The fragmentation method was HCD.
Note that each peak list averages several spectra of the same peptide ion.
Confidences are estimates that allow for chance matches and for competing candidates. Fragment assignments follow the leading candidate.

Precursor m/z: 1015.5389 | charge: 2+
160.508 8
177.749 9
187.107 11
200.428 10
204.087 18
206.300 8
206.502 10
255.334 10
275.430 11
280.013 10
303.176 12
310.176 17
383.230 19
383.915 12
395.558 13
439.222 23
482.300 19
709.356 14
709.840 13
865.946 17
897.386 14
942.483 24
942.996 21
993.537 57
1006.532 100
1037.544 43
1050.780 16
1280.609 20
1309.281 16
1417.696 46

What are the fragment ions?
| m/z | ion |
|---|---|
| 187.11 | b2 |
| 310.18 | y2 |
| 383.23 | b4-H2O |
| 439.22 | y3 |
| 482.30 | b5-H2O |
| 709.36 | y11²⁺ |
| 865.95 | y14²⁺ |
| 942.48 | b16²⁺ |
| 943.00 | b16²⁺ M+1 |
| 993.54 | b9 |
| 1006.53 | parent-H2O²⁺ |
| 1037.54 | y8 |
| 1280.61 | y10 |
| 1417.70 | y11 |

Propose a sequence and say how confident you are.
SVLTVLHQDWLNGKEYK
Assignment confidence: very strong

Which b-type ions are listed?
b2, b9 and b16.

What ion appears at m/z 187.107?
Peak at m/z 187.107, assigned b2: the first 2 residues (SV), charge 1+.

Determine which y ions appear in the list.
y2, y3, y8, y10, y11 and y14.